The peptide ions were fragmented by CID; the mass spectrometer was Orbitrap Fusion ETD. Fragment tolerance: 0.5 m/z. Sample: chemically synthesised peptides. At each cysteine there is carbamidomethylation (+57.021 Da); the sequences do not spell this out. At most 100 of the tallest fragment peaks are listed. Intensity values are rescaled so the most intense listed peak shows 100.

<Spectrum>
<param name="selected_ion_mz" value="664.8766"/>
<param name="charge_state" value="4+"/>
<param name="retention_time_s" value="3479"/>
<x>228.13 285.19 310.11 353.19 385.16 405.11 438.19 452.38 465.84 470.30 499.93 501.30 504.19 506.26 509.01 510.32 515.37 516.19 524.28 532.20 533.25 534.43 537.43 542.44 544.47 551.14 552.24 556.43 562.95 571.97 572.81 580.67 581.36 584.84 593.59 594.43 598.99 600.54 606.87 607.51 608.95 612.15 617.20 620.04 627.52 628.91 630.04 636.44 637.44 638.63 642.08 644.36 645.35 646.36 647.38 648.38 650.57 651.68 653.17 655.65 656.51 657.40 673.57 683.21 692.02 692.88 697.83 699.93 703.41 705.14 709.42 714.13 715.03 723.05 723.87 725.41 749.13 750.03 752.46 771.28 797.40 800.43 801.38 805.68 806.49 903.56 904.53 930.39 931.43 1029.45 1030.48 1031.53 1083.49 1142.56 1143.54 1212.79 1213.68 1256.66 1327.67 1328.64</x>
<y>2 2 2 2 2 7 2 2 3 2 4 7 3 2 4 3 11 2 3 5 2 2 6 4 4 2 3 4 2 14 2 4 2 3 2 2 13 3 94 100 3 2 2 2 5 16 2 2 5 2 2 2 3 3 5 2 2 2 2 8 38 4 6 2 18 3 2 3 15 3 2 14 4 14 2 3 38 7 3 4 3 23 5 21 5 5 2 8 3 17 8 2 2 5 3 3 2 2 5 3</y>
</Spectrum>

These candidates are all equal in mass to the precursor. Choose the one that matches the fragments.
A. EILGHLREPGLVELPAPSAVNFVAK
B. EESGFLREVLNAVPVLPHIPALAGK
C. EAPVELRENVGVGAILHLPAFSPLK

Choose B, EESGFLREVLNAVPVLPHIPALAGK. Counting the matched b and y ions gives 10 for A, 24 for B and 3 for C.

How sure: 0.99
Fragment matches: b4-H2O at 385.16, b9-H2O^2 at 515.37, b5-H2O at 532.20, b5-H2O M+1 at 533.25, y6 at 556.43, b10-H2O^2 at 571.97, y12^2 at 606.87, b11-H2O^2 at 628.91, b6-H2O at 645.35, y13^2 at 656.51, b12^2 at 673.57, y14^2 at 692.02, y20^3 at 703.41, b13-H2O^2 at 714.13, b13^2 at 723.05, y15^2 at 749.13, y23^3 at 800.43, y16^2 at 805.68, y9 at 903.56, y9 M+1 at 904.53, b8-H2O at 930.39, b9-H2O at 1029.45, b10-H2O at 1142.56, y12 at 1212.79, y12 M+1 at 1213.68